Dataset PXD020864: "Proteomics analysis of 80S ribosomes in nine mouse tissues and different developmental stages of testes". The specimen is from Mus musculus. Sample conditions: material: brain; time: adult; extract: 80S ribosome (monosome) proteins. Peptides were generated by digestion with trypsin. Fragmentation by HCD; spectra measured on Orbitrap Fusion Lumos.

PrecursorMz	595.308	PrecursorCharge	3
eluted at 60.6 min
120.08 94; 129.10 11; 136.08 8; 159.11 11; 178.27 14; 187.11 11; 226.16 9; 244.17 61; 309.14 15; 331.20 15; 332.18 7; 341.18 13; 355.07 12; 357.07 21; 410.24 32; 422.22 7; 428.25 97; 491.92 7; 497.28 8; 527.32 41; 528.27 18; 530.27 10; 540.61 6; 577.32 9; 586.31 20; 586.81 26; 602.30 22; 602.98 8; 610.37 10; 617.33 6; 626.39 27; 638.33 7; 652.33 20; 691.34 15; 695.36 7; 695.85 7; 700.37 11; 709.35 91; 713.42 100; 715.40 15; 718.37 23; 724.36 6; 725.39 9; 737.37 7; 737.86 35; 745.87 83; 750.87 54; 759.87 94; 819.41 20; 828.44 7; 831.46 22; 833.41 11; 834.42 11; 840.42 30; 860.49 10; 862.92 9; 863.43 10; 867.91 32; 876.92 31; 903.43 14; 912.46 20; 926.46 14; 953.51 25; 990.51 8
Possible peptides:
1. KPLNFAC[+57.0215]LDDIGHGVK (confidence 90%)
Modified residues: carbamidomethylation on C7
Formula: C79H126N22O23S
Monoisotopic mass: 1782.9087 Da
Share of listed intensity explained: 15%
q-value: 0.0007
Neutral mass: 1782.902 Da
Order taken from the database: K1-P2, L3-C7, G12-V15
Interpreted peaks: 120.08 = immonium F; 129.10 = y1-H2O; 226.16 = b2; 497.28 = y5; 530.27 = b9++; 610.37 = y6; 725.39 = y7; 819.41 = b15++; 840.42 = y8; 953.51 = y9